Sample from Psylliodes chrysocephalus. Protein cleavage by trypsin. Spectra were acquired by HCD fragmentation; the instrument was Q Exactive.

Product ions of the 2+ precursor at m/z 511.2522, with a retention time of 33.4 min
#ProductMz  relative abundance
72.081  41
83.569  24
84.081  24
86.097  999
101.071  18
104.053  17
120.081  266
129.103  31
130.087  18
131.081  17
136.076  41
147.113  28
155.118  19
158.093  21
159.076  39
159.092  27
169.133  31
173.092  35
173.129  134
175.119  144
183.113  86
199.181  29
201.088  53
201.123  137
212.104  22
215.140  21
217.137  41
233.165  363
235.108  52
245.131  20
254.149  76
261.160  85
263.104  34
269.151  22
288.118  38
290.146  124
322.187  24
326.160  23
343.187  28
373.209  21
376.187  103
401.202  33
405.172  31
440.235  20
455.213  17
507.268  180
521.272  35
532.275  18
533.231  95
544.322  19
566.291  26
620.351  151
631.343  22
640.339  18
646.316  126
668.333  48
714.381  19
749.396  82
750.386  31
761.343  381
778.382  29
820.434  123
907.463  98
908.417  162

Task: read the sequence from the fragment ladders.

For the precursor at m/z 511.2522 in charge state 2+, the neutral mass is 1020.490 Da.

Take water plus a proton (19.018) as the start and read the y series from the C-terminus:
y1 175.119: +156.101 = R
y2 290.146: +115.027 = D
y3 405.172: +115.026 = D
y4 533.231: +128.059 = Q
y5 646.316: +113.085 = L/I
y6 761.343: +115.027 = D
y7 908.417: +147.074 = F
What remains between the final y ion and the whole peptide (MH+)? 113.08 = L/I

b series | from N-terminus | start H+ (1.007):
b2 261.160: +260.153 = maybe F + L/I; order not shown
b3 376.187: +115.027 = D

The sequence assigned to this spectrum is IFDIQDDR, and its computed mass is 1020.488 Da. The ladders do not distinguish L from I.

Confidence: firm
Assigned peaks: 86.097 -> L/I immonium, 101.071 -> Q immonium, 120.081 -> F immonium, 158.093 -> y1-NH3, 175.119 -> y1, 233.165 -> a2, 235.108 -> FD-CO internal, 261.160 -> b2, 263.104 -> FD internal, 290.146 -> y2, 376.187 -> b3, 405.172 -> y3, 533.231 -> y4, 646.316 -> y5, 761.343 -> y6, 908.417 -> y7
Likely co-fragmented peptide: LSAELGQFR (2+, m/z 510.78): 201.123 -> b2, 322.187 -> y2, 401.202 -> b4, 507.268 -> y4, 620.351 -> y5, 749.396 -> y6, 820.434 -> y7, 907.463 -> y8